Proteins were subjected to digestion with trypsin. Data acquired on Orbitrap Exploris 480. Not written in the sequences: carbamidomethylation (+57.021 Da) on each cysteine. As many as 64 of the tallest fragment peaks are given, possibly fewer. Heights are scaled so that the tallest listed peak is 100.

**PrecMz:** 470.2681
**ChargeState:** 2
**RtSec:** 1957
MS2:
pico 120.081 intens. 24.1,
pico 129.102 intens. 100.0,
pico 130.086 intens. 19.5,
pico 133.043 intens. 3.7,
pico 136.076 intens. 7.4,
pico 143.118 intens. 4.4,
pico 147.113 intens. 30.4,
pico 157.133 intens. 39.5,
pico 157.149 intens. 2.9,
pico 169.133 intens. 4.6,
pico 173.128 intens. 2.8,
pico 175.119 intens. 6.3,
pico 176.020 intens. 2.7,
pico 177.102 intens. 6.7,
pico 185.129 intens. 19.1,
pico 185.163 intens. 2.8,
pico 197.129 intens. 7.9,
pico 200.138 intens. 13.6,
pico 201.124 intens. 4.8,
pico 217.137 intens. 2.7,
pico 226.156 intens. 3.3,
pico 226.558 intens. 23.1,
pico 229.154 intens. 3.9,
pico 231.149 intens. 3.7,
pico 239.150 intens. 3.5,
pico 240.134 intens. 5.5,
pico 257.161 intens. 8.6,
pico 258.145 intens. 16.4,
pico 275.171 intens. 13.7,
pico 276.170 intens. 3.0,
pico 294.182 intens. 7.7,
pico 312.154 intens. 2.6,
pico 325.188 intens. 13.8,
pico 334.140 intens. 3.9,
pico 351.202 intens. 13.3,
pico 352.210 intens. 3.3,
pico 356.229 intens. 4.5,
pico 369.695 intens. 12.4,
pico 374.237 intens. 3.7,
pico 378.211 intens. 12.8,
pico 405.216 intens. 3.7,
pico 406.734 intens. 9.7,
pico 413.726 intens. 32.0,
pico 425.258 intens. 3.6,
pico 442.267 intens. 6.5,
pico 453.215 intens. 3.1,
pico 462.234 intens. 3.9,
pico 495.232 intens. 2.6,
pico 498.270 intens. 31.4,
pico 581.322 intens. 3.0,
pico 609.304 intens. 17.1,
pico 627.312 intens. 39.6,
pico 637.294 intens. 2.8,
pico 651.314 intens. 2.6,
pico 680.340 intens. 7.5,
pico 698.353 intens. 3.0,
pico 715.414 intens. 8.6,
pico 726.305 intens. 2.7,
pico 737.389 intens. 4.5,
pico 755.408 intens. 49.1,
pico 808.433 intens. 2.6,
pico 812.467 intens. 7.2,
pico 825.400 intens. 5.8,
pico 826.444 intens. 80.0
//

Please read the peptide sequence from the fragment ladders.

The precursor has m/z 470.2681 and charge 2+, which gives a neutral mass of 938.522 Da.

The y series is read from the C-terminus and starts from water plus a proton (19.018):
y1 147.113: +128.095 = K
y2 294.182: +147.069 = F
y3 351.202: +57.020 = G
y4 498.270: +147.068 = F
y5 627.312: +129.042 = E
y6 755.408: +128.096 = K
y7 826.444: +71.036 = A
What remains between the final y ion and the whole peptide (MH+)? 113.08 = L/I

Series: b; read from: N-terminus; start: a proton (1.007):
b2 185.129: +184.122 = a gap that may be A + L/I (this step gives no order)
b4 442.267: +257.138 = a gap that may be E + K, or R + T (this step gives no order)

Answer: the peptide is IAKEFGFK, with calculated mass 938.523 Da. These steps cannot tell L from I.

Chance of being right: 99%
What each peak is:
m/z 120.08: imm(F)
m/z 129.10: y1-H2O
m/z 130.09: y1-NH3
m/z 147.11: y1
m/z 157.13: a2
m/z 185.13: b2
m/z 200.14: AK internal
m/z 240.13: KE-H2O internal
m/z 258.15: KE internal
m/z 276.17: y2-H2O
m/z 294.18: y2
m/z 334.14: EFG internal
m/z 351.20: y3
m/z 369.70: y6-NH3++
m/z 378.21: y6++
m/z 405.22: y7-NH3++
m/z 413.73: y7++
m/z 442.27: b4
m/z 462.23: KEFG internal
m/z 498.27: y4
m/z 609.30: y5-H2O
m/z 627.31: y5
m/z 755.41: y6
m/z 808.43: y7-H2O
m/z 826.44: y7